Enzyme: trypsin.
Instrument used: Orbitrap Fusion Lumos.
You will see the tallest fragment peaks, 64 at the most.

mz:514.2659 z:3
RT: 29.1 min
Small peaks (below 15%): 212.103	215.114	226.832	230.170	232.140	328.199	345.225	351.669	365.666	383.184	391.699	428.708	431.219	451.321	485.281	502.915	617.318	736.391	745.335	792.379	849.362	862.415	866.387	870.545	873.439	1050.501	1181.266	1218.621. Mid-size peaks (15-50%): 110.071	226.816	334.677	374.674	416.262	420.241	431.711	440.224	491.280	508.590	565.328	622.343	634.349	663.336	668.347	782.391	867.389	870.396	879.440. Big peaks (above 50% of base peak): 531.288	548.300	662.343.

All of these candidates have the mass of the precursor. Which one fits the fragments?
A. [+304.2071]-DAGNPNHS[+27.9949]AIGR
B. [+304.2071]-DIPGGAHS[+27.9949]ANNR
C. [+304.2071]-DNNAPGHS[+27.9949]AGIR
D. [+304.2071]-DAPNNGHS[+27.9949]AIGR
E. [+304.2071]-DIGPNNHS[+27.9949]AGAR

Which one? A, [+304.2071]-DAGNPNHS[+27.9949]AIGR.

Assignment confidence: 90%
Assigned peaks:
m/z 110.071: imm(H)
m/z 212.103: NP internal
m/z 215.114: y2-NH3
m/z 232.140: y2
m/z 328.199: y3-NH3
m/z 334.677: y6++
m/z 345.225: y3
m/z 383.184: y7-NH3++
m/z 391.699: y7++
m/z 416.262: y4
m/z 420.241: b1
m/z 431.219: y8-H2O++
m/z 431.711: y8-NH3++
m/z 440.224: y8++
m/z 491.280: b2
m/z 508.590: p-NH3+++
m/z 531.288: y5
m/z 548.300: b3
m/z 634.349: a4
m/z 662.343: b4
m/z 668.347: y6
m/z 782.391: y7
m/z 862.415: y8-NH3
m/z 873.439: b6
m/z 879.440: y8
m/z 1050.501: y10